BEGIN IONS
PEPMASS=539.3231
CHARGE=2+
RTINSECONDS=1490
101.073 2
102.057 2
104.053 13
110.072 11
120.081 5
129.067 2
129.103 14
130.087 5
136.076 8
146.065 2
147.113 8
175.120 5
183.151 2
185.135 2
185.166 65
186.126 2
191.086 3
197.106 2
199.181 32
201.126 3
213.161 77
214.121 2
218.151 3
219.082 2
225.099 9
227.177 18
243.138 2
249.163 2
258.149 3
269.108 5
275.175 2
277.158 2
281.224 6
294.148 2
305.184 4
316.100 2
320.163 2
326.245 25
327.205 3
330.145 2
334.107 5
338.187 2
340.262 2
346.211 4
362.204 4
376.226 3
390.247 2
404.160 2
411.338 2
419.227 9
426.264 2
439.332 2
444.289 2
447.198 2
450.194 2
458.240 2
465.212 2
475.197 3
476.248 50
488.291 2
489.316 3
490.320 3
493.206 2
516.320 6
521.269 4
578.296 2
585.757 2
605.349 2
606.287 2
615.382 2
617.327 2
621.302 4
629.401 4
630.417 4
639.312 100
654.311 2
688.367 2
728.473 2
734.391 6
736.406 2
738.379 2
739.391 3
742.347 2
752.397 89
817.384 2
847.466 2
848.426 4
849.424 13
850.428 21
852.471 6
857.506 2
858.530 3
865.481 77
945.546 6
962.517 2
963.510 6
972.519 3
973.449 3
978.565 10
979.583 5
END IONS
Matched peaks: {"639.312": "y7", "752.397": "y8", "213.161": "b2", "865.481": "y9", "185.166": "a2", "476.248": "y6", "199.181": "LI-CO internal", "326.245": "b3", "227.177": "LI internal", "129.103": "y1-H2O", "978.565": "y10", "419.227": "y5", "147.113": "y1", "136.076": "imm Y", "734.391": "y8-H2O", "130.087": "y1-NH3", "362.204": "y4", "621.302": "y7-H2O", "305.184": "y3", "218.151": "y2", "201.126": "y2-NH3", "340.262": "LIL internal", "439.332": "b4", "847.466": "y9-H2O", "458.240": "y6-H2O", "277.158": "LY internal", "320.163": "y7^2+"}
Sequence: VLILYGGGSAK
Assignment confidence: 99%
Mods: none; Error: +8.0 ppm; Matched intensity: 71%; Bonds covered: 10 of 10; From protein: Alcohol dehydrogenase, iron-containing (DVU_2201, Q729Z6); Location: 32-42; Measured neutral mass: 1076.632 Da; Stretches of unproven order: none

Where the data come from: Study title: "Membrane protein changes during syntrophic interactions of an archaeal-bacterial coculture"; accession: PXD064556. Species in the dataset: Nitratidesulfovibrio vulgaris str. Hildenborough and Methanococcus maripaludis S2. The protein sample was treated with trypsin for digestion. Acquisition details: instrument Orbitrap Exploris 480, fragmentation HCD.